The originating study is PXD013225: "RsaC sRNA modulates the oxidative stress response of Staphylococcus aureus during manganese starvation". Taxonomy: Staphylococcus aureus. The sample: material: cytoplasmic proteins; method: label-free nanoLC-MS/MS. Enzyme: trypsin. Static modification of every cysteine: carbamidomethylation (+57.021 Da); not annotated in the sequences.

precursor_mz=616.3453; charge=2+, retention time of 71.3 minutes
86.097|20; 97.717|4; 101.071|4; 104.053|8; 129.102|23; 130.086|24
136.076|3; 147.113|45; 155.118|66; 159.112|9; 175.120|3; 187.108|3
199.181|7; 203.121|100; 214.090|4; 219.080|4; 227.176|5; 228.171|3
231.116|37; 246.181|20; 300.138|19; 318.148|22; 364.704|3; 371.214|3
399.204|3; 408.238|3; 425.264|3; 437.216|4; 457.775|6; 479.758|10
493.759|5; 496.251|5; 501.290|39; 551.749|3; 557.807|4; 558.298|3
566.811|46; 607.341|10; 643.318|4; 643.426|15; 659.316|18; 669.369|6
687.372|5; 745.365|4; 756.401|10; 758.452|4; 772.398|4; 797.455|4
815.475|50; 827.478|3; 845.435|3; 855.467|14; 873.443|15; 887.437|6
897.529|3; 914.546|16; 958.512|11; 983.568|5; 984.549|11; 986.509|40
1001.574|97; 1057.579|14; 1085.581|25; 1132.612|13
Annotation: 147.113 y1; 246.181 y2; 643.426 y5; 758.452 y6; 815.475 y7; 408.238 y7²⁺; 914.546 y8; 457.775 y8²⁺; 1001.574 y9; 501.290 y9²⁺; 1132.612 y10; 566.811 y10²⁺; 231.116 b2; 318.148 b3; 745.365 b7; 437.216 b8²⁺; 986.509 b9; 493.759 b9²⁺; 1085.581 b10; 129.102 y1-H2O; 130.086 y1-NH3; 228.171 y2-H2O; 371.214 y6-NH3²⁺; 983.568 y9-H2O; 984.549 y9-NH3; 557.807 y10-H2O²⁺; 558.298 y10-NH3²⁺; 300.138 b3-H2O; 399.204 b4-H2O; 203.121 a2; 958.512 a9; 1057.579 a10; 607.341 precursor-H2O²⁺; 159.112 SV-CO internal; 187.108 SV internal; 219.080 MS internal; 86.097 imm L/I; 101.071 imm Q; 104.053 imm M
Likeliest peptide: VMSVGDRQLVK
Probability correct: 99%
Chemical formula: C52H94N16O16S
Mass error: +0.5 ppm
Share of listed intensity explained: 79%
Bonds covered: 10 of 10
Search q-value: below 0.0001
Measured neutral mass: 1230.676 Da
Order not shown by the fragments: none